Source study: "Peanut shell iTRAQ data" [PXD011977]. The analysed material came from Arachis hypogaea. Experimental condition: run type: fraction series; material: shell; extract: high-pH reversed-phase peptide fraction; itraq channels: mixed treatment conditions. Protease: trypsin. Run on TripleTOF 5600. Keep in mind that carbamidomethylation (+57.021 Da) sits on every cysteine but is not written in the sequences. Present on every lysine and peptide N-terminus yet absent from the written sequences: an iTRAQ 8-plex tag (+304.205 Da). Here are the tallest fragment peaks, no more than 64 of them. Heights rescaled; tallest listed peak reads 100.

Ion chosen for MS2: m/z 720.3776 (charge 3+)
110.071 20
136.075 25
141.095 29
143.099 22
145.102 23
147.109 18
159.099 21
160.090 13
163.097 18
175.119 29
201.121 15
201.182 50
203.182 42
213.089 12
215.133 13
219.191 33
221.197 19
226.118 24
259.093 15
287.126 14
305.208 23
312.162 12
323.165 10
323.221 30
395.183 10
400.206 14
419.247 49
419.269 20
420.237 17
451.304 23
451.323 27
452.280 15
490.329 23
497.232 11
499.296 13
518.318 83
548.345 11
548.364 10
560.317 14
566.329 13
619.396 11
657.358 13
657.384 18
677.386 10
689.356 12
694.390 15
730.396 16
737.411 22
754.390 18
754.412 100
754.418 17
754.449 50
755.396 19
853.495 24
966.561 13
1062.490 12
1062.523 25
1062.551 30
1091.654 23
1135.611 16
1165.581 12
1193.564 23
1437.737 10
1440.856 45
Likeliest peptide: NVPDTSSGMLVPPQISGR [99%]
Modified residues: only the fixed ones; Calculated monoisotopic mass: 2158.1359 Da; Mass error: -11.5 ppm; Matched intensity: 22%; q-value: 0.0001
Fragment assignments: y3++ (160.090), y1+ (175.119), a2+ (490.329), b2+ (518.318), y5+ (560.317), y6+ (657.358), b4+ (730.396), y7+ (754.418), y8+ (853.495), y9+ (966.561), b8+ (1062.551), a9+ (1165.581), b9+ (1193.564)